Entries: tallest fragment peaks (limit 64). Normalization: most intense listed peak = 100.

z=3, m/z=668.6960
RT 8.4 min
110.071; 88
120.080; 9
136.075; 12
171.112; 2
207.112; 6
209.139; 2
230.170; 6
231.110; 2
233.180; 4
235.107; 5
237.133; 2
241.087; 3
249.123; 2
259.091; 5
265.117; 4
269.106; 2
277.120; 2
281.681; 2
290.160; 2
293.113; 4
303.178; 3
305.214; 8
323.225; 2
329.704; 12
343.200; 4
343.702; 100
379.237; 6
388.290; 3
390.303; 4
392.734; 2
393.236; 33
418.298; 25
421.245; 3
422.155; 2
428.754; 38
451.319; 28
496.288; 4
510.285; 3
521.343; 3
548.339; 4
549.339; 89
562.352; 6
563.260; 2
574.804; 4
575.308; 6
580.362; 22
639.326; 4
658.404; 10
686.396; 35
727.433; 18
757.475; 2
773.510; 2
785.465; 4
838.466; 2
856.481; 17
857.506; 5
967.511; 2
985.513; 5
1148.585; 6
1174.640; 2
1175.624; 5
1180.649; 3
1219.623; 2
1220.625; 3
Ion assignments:
m/z 343.70: b_3 2+
m/z 549.34: b_2
m/z 110.07: immonium H
m/z 428.75: b_5 2+
m/z 686.40: b_3
m/z 393.24: b_4 2+
m/z 451.32: y_1
m/z 418.30: b_1
m/z 580.36: y_2
m/z 727.43: y_3
m/z 856.48: y_4
m/z 136.08: immonium Y
m/z 658.40: a_3
m/z 120.08: immonium F
m/z 305.21: intact tag
m/z 1148.59: y_6
m/z 207.11: internal-AY-CO
m/z 562.35: y_2-H2O
m/z 985.51: y_5
m/z 235.11: internal-AY
m/z 259.09: internal-EE
m/z 293.11: internal-YE
m/z 639.33: b_8 2+
m/z 265.12: internal-YE-CO
m/z 390.30: a_1
m/z 574.80: b_7 2+
m/z 785.47: b_4
m/z 521.34: a_2
m/z 510.29: b_6 2+
m/z 1220.63: y_7 isotope
m/z 757.48: a_4
m/z 1219.62: y_7
m/z 277.12: internal-EF
m/z 249.12: internal-EF-CO
m/z 171.11: internal-VA
m/z 209.14: internal-HV-CO
m/z 269.11: internal-MH
m/z 967.51: y_5-H2O
m/z 237.13: internal-HV
m/z 838.47: y_4-H2O
m/z 281.68: y_2-H2O 2+
m/z 422.16: internal-YEE
First choice: [+304.2071]-LMHVAYEEFEK[+304.2071] - very strong, 99%
Intensity explained: 88% | Bond coverage: 10 of 10 | From protein: Cytoplasmic dynein 1 heavy chain 1 (DYNC1H1, Q14204) | Location: 401-411 | Species: Homo sapiens | Order not fixed by the main ion series: none

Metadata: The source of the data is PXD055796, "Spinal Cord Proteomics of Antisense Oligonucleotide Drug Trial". Sample from Homo sapiens. For digestion, trypsin was used. Instrument = Orbitrap Astral; fragmentation = HCD.